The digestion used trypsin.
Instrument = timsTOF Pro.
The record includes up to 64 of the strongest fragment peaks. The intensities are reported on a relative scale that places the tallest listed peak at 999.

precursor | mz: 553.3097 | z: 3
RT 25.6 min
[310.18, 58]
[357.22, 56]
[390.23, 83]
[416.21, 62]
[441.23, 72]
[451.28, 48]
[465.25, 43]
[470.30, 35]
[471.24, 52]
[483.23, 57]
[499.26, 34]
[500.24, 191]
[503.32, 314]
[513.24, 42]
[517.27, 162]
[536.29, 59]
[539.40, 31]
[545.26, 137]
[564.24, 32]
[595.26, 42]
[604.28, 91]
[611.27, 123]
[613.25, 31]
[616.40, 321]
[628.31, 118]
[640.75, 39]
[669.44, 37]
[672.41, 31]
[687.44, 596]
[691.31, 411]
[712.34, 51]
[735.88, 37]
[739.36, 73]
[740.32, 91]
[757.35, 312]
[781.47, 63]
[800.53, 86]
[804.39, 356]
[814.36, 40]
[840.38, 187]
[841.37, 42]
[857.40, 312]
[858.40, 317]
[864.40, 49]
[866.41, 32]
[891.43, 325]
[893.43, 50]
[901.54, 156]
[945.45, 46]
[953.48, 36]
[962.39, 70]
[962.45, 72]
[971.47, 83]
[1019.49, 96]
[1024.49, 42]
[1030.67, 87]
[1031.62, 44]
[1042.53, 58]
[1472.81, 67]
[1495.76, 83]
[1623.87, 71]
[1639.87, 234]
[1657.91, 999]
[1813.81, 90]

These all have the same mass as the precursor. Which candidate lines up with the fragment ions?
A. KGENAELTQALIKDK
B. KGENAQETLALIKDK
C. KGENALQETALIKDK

(B)

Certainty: near certain, 99%
Peaks accounted for: y_3 390.23 | y_8++ 451.28 | internal-LIKD 470.30 | b_5-NH3 483.23 | b_5 500.24 | y_4 503.32 | b_10-NH3++ 513.24 | b_6-NH3 611.27 | y_5 616.40 | b_6 628.31 | y_6-H2O 669.44 | y_6 687.44 | b_7-NH3 740.32 | b_7 757.35 | y_7 800.53 | b_8-H2O 840.38 | b_8-NH3 841.37 | b_8 858.40 | b_9-H2O 953.48 | b_9 971.47 | b_10-H2O 1024.49 | b_10 1042.53 | y_13 1472.81 | p 1657.91
Probably mixed in: SGASISYMYK (2+, m/z 553.76): y_2 310.18 | b_5 416.21 | y_4 604.28 | y_5 691.31 | y_6 804.39 | y_7 891.43 | y_9 1019.49